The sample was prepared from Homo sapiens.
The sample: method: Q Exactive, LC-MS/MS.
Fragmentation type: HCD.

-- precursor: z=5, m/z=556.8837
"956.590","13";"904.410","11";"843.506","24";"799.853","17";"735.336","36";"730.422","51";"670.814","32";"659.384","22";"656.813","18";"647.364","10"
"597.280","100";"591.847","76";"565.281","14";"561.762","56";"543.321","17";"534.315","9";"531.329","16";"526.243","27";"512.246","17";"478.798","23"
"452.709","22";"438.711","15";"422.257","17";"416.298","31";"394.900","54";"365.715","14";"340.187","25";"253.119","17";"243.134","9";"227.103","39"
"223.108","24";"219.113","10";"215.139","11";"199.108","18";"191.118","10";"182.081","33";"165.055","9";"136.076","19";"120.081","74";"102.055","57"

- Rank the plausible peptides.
  SYM[+15.9949]VRGGHFAAFEEPELLAQDIRK, probability 99%

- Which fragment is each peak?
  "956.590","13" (y8);"904.410","11" (b8);"843.506","24" (y7);"799.853","17" (b14++);"735.336","36" (b13++);"730.422","51" (y6);"670.814","32" (b12++);"659.384","22" (y5);"656.813","18" (unknown);"647.364","10" (y11-H2O++)
"597.280","100" (b11++);"591.847","76" (y10++);"565.281","14" (unknown);"561.762","56" (b10++);"543.321","17" (y9++);"534.315","9" (y9-H2O++);"531.329","16" (y4);"526.243","27" (b9++);"512.246","17" (unknown);"478.798","23" (y8++)
"452.709","22" (b8++);"438.711","15" (unknown);"422.257","17" (y7++);"416.298","31" (y3);"394.900","54" (y10+++);"365.715","14" (y6++);"340.187","25" (internal PEL);"253.119","17" (unknown);"243.134","9" (internal EL);"227.103","39" (internal EP)
"223.108","24" (a2);"219.113","10" (internal FA);"215.139","11" (internal EL-CO);"199.108","18" (internal EP-CO);"191.118","10" (internal FA-CO);"182.081","33" (unknown);"165.055","9" (unknown);"136.076","19" (Imm-Y);"120.081","74" (Imm-F);"102.055","57" (Imm-E)